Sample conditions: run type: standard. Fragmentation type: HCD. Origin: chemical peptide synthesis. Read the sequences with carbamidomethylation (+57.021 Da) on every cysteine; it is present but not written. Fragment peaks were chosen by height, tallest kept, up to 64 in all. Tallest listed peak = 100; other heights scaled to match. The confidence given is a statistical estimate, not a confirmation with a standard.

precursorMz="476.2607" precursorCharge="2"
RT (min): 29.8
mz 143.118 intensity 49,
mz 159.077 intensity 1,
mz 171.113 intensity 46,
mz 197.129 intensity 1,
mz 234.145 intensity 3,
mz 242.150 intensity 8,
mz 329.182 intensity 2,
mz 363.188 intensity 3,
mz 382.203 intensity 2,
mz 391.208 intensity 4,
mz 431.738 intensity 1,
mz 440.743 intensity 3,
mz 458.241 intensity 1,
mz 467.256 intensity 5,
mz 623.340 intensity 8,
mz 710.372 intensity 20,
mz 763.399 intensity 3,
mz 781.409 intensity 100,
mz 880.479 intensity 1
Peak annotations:
  781.409 y7
  143.118 a2
  171.113 b2
  710.372 y6
  242.150 b3
  623.340 y5
  467.256 p-H2O++
  391.208 y7++
  763.399 y7-H2O
  234.145 y2
  363.188 y3
  440.743 y8++
  382.203 y7-H2O++
  329.182 b4
  159.077 internal AS
  880.479 y8
  458.241 b5-H2O
  431.738 y8-H2O++
Best candidate: AVASFIESK (0.99)
Modifications: none
Theoretical neutral mass: 950.5073 Da
Precursor mass error: -0.5 ppm
Observed mass: 950.507 Da
Order taken from the database: F5-I6, S8-K9